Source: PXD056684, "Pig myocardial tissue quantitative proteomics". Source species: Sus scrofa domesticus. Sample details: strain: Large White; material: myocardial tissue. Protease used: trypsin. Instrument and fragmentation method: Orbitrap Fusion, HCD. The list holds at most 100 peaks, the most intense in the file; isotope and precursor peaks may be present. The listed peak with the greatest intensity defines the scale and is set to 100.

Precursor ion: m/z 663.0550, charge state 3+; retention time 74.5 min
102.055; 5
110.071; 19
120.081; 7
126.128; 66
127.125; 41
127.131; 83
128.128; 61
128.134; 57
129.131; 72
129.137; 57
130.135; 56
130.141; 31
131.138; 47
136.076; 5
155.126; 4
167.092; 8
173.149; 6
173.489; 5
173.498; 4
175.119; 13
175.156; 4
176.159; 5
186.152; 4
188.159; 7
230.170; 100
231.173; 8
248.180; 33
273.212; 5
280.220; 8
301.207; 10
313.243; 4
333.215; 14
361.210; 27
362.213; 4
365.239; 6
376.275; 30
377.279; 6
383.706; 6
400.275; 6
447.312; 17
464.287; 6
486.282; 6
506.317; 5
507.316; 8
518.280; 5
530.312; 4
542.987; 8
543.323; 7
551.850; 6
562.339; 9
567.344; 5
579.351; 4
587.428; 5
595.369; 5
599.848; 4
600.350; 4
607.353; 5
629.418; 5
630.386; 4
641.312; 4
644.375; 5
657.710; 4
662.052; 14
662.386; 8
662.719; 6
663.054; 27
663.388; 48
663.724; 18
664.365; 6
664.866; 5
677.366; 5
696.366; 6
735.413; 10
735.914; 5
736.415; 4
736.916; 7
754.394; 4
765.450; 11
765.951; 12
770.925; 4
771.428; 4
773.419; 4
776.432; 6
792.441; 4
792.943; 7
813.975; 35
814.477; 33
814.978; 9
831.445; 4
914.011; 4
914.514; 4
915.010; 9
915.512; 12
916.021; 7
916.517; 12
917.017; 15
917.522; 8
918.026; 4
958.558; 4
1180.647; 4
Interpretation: [TMT6plex]-MPPGEIK[TMT6plex]VDDAK[TMT6plex]
Certainty: 0.99
Mods: a TMT 6/10/11-plex tag on the N-terminus, a TMT 6/10/11-plex tag on K7 and a TMT 6/10/11-plex tag on K12 | Mass error: +0.2 ppm | Matched intensity: 70% | Observed mass: 1986.143 Da | Order taken from the database: P3-I6
What each peak is:
102.055 → Imm-E
126.128 → reporter ion
127.125 → reporter ion
127.131 → reporter ion
128.128 → reporter ion
128.134 → reporter ion
129.131 → reporter ion
129.137 → reporter ion
130.135 → reporter ion
130.141 → reporter ion
131.138 → reporter ion
230.170 → tag ion
231.173 → tag ion 13C
333.215 → a1+
361.210 → b1+
362.213 → b1+ 13C
376.275 → y1+
377.279 → y1+ 13C
447.312 → y2+
542.987 → y11+++
543.323 → y11+++ 13C
562.339 → y3+
567.344 → y6++
663.054 → precursor+++
663.388 → precursor+++ 13C
663.724 → precursor+++ 13C2
677.366 → y4+
765.450 → y10++
765.951 → y10++ 13C
770.925 → b10++
771.428 → b10++ 13C
776.432 → y5+
813.975 → y11++
814.477 → y11++ 13C
814.978 → y11++ 13C2